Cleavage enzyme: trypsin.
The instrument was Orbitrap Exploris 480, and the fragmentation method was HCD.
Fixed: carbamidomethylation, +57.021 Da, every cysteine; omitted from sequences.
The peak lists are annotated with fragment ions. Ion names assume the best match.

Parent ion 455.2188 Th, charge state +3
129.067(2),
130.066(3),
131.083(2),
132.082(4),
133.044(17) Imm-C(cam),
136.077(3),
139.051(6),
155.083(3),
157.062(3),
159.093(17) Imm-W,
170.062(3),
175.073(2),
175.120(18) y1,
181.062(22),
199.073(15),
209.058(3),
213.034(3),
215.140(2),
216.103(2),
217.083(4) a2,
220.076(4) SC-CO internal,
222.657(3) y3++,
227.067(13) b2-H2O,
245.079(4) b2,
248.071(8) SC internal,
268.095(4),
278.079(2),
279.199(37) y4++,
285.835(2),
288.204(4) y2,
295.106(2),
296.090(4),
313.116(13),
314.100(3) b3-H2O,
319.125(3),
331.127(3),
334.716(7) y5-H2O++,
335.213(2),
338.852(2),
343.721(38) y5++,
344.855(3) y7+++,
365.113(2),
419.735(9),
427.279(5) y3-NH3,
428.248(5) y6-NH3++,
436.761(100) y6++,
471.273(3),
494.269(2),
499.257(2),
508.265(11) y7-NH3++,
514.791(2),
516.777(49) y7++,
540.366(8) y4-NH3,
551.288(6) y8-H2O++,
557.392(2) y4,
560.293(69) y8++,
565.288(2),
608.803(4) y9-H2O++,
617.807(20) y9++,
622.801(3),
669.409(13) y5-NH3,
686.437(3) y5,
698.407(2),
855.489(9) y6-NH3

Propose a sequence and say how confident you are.
EDSCWELRLR (prob. 99%)